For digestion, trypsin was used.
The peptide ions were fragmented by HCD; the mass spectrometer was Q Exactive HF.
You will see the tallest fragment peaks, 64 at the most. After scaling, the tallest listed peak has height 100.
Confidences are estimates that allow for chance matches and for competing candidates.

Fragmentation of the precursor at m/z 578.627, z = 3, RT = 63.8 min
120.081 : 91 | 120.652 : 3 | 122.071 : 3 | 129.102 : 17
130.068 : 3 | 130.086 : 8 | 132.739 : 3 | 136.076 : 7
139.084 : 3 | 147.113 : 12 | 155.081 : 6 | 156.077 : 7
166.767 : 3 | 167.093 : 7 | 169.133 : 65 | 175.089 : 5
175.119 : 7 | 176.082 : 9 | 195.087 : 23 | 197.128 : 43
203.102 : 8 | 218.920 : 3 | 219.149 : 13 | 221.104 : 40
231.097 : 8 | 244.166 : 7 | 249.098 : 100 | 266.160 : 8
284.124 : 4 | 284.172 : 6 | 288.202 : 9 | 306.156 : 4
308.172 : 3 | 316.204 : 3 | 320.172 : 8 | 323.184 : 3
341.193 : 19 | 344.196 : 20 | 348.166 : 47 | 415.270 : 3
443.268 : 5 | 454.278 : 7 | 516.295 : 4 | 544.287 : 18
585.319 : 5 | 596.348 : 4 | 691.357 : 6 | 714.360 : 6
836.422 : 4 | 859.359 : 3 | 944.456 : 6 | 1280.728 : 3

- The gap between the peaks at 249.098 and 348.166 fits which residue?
  Observed 99.068, residue mass 99.068, matched to valine (V).

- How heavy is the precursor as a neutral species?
  In daltons, 1732.859, from (m/z − 1.00728) × 3.

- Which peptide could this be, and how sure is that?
  [Gln->pyro-Glu]-QHVPVFVTEEMIGHK
Est. probability: 0.99

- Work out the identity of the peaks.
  {"Imm-F": 120.081, "y1-H2O": 129.102, "y1-NH3": 130.086, "y1": 147.113, "GH-CO internal": 167.093, "VP-CO internal": 169.133, "GH internal": 195.087, "VP internal": 197.128, "TE-CO internal": 203.102, "a2": 221.104, "TE internal": 231.097, "b2": 249.098, "y2-H2O": 266.160, "y2": 284.172, "IGH internal": 308.172, "a3": 320.172, "y3-H2O": 323.184, "y3": 341.193, "PVF internal": 344.196, "b3": 348.166, "VPVF internal": 443.268, "y4": 454.278, "a5": 516.295, "b5": 544.287, "y5": 585.319, "b6": 691.357, "y6": 714.360, "y8": 944.456}

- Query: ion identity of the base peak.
  The annotation at m/z 249.098 is b2, which stands for the first 2 residues (QH), charge 1+.

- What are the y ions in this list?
  y1, y2, y3, y4, y5, y6 and y8.

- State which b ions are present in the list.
  b2, b3, b5 and b6.